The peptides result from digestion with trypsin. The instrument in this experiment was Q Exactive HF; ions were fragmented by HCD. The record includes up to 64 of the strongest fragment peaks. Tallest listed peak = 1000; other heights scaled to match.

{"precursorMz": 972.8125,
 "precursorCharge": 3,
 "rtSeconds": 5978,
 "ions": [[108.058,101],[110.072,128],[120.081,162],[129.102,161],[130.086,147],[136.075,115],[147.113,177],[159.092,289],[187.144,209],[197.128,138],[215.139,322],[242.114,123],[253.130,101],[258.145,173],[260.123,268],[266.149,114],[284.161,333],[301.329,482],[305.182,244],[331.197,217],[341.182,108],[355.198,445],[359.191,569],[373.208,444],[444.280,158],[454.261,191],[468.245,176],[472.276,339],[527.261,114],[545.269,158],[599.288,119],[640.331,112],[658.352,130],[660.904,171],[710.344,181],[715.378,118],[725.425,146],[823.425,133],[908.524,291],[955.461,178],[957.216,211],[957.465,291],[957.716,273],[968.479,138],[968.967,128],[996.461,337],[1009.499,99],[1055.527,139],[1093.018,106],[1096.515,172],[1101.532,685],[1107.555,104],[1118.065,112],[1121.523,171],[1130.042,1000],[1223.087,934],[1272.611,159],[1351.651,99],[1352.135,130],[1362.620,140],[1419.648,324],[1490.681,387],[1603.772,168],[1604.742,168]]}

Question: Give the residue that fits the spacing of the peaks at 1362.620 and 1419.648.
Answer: Spacing 57.028 -> glycine (G), residue mass 57.021.

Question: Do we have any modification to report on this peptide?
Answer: Modifications to report: none.

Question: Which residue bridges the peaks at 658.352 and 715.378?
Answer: The difference is 57.026, which corresponds to glycine (G), residue mass 57.021.

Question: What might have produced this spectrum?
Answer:
* ITSAVWGPLGECVIAGHESGELNQYSAK (0.99)

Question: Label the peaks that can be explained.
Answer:
ion	m/z
immonium H	110.072
y1-H2O	129.102
y1-NH3	130.086
immonium Y	136.075
y1	147.113
immonium W	159.092
a2	187.144
b2-H2O	197.128
b2	215.139
int TSA-H2O	242.114
int SAV	258.145
int TSA	260.123
b3-H2O	284.161
y3	305.182
b4-H2O	355.198
int TSAV	359.191
b4	373.208
a5	444.280
b5-H2O	454.261
y4	468.245
b5	472.276
int PLGECV	599.288
b6	658.352
y6	710.344
b7	715.378
y7	823.425
y19^2+	996.461
y9	1009.499
y21-NH3^2+	1093.018
y10	1096.515
y21^2+	1101.532
y22-NH3^2+	1121.523
y22^2+	1130.042
y23^2+	1223.087
y24^2+	1272.611
y26^2+	1351.651
y12	1362.620
y13	1419.648
y14	1490.681
y15	1603.772

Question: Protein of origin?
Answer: Eukaryotic translation initiation factor 3 subunit I (Eif3i, Q9QZD9), residues 149 to 176.